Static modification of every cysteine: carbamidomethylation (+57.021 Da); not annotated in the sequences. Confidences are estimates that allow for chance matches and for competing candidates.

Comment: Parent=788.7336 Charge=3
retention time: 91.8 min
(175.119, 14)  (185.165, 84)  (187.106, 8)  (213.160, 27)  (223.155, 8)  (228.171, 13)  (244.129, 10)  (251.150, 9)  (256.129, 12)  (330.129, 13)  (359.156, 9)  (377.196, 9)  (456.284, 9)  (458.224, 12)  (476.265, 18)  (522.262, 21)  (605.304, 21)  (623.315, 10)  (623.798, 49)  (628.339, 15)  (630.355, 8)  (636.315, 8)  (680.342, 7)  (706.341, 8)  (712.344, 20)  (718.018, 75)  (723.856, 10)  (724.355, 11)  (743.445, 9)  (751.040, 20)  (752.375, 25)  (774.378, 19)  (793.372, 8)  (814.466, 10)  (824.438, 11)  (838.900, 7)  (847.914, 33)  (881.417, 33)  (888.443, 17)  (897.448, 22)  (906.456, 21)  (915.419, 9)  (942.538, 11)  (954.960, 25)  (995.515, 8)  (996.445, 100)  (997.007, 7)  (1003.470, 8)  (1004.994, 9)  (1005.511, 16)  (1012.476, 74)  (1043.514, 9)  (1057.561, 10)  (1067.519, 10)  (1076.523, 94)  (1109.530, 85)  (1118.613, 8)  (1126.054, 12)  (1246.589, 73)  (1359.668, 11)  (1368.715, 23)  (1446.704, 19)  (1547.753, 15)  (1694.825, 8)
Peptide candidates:
1) IVKDDVFTSIHIDEFEVMAR	0.99
Modifications: none
Calculated mass: 2363.1831 Da
Share of listed intensity explained: 81%
Cleavages seen: 18 of 19
Source protein: DNA-directed RNA polymerase subunit beta (rpoB, A0ABX6EIZ4)
Residues the ladder does not order: M18-A19
Peak identities: 175.119 y1 | 377.196 y3 | 476.265 y4 | 605.304 y5 | 752.375 y6 | 881.417 y7 | 996.445 y8 | 1109.530 y9 | 1246.589 y10 | 623.798 y10^2 | 1359.668 y11 | 680.342 y11^2 | 1446.704 y12 | 723.856 y12^2 | 1547.753 y13 | 774.378 y13^2 | 1694.825 y14 | 847.914 y14^2 | 897.448 y15^2 | 954.960 y16^2 | 1012.476 y17^2 | 1076.523 y18^2 | 718.018 y18^3 | 1126.054 y19^2 | 751.040 y19^3 | 213.160 b2 | 456.284 b4 | 1118.613 b10 | 628.339 b11^2 | 888.443 y15-18^2 | 1003.470 y17-18^2 | 1067.519 y18-18^2 | 185.165 a2 | 223.155 IH-28 internal | 228.171 VK internal | 244.129 KD internal | 251.150 IH internal | 330.129 DDV internal | 359.156 KDD internal | 458.224 VKDD internal | 724.355 y12^2+i

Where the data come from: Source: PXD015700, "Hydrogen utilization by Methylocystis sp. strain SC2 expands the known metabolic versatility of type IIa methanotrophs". The sample under study is from Methylocystis hydrogenophila. Proteins were digested with trypsin. Acquired on Q Exactive.